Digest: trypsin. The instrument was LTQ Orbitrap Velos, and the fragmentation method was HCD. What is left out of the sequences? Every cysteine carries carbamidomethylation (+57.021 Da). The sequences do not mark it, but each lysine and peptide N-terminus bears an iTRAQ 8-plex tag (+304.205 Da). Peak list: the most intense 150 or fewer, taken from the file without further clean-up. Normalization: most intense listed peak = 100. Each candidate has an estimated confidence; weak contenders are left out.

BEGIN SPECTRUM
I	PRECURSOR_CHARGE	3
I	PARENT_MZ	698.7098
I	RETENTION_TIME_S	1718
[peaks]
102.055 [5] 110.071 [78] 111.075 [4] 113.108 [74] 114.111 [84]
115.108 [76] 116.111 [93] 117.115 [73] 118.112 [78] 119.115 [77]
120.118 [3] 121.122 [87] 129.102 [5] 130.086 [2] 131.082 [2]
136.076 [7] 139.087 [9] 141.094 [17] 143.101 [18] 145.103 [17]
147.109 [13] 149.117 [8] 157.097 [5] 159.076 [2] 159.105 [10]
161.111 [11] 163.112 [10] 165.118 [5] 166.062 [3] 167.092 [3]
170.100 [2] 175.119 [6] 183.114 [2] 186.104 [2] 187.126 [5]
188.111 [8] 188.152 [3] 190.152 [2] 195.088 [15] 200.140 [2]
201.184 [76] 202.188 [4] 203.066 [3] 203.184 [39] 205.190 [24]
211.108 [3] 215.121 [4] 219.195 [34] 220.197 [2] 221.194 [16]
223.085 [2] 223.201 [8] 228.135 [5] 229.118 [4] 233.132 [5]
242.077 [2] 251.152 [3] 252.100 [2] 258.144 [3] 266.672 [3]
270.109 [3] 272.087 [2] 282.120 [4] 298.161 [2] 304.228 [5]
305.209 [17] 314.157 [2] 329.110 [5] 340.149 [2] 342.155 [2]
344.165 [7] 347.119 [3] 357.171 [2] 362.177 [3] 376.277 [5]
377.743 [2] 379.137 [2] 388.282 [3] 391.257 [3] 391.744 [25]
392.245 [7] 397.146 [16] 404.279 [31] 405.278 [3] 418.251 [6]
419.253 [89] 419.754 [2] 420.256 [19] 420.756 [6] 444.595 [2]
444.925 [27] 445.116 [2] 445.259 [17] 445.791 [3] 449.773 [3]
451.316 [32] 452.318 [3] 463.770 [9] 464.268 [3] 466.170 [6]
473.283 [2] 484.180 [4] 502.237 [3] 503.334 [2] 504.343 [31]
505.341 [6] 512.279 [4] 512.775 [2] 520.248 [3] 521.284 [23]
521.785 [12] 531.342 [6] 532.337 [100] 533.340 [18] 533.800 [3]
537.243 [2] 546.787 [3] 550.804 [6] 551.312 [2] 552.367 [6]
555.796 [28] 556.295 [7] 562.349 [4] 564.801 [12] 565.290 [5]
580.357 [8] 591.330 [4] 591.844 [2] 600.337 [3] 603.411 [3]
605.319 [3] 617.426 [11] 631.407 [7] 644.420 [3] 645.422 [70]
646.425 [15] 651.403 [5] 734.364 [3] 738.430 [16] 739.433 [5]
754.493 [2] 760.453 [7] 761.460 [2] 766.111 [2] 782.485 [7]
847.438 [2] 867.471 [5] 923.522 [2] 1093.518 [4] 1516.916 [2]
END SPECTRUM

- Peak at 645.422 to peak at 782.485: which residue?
  Difference 137.063, in line with histidine (H) (residue mass 137.059).

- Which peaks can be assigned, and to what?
  y_1+ +K = 451.316, y_2+ +E = 580.357, y_3+ +A = 651.403, y_4+ +S = 738.430, y_5+ +E = 867.471, b_1+ +N = 419.253, b_2+ +I = 532.337, b_3+ +I = 645.422, b_4+ +H = 782.485, b_4++ = 391.744, b_6++ +GS = 463.770, b_7++ +D = 521.284, b_8++ +S = 564.801, y_2-H2O+ = 562.349, b_7-H2O++ = 512.279, b_8-H2O++ = 555.796, a_1+ = 391.257, a_2+ = 504.343, a_3+ = 617.426, a_4+ = 754.493, int(SA-CO) = 131.082, int(SA) = 159.076, int(HG-CO) = 167.092, int(HG) = 195.088, int(SD) = 203.066, int(VE-H2O) = 211.108, int(VE) = 229.118, int(IH) = 251.152, int(HGS) = 282.120, int(GSDS) = 347.119, int(HGSD) = 397.146, imm E = 102.055, imm H = 110.071, whole tag = 305.209, reporter ion = 113.108, reporter ion = 114.111, reporter ion = 115.108, reporter ion = 116.111, reporter ion = 117.115, reporter ion = 118.112, reporter ion = 119.115, reporter ion = 120.118, reporter ion = 121.122, imm H M+1 = 111.075, b_4++ M+1 = 392.245, b_1+ M+1 = 420.256, y_1+ M+1 = 452.318, b_6++ M+1 = 464.268, a_2+ M+1 = 505.341, b_7-H2O++ M+1 = 512.775, b_7++ M+1 = 521.785, b_2+ M+1 = 533.340, b_8-H2O++ M+1 = 556.295, b_3+ M+1 = 646.425, y_4+ M+1 = 739.433

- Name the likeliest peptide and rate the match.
  NIIHGSDSVESAEK
How sure: 99%